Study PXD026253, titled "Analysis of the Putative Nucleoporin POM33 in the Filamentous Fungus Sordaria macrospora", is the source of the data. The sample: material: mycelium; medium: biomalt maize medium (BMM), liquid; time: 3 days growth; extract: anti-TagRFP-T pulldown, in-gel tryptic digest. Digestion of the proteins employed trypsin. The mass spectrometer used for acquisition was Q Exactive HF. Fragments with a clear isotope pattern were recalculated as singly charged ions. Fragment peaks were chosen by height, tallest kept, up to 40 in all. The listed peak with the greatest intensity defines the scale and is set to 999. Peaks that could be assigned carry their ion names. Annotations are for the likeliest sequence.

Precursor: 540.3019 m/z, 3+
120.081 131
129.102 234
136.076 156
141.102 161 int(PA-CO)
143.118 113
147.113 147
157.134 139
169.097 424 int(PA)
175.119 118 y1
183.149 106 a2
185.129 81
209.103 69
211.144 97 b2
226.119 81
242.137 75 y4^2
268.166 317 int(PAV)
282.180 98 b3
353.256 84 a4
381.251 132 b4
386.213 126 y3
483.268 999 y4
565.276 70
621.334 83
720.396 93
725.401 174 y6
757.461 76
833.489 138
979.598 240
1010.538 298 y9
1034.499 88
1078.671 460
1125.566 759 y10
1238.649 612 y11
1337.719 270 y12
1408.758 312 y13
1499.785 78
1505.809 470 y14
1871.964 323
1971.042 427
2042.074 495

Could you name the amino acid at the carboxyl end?
Arginine, R.

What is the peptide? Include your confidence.
IPAVIN(+0.98)GLDNKPPNR
Match probability: 99%
Other possibilities: none in contention

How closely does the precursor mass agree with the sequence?
The error is 0.0 ppm relative to the theoretical m/z of 540.3019.

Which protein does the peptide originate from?
AMP-dependent synthetase/ligase domain-containing protein (SMACR_01764, A0A8S9A0U6), residues 37 to 51.

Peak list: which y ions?
y1, y3, y4, y6, y9, y10, y11, y12, y13 and y14.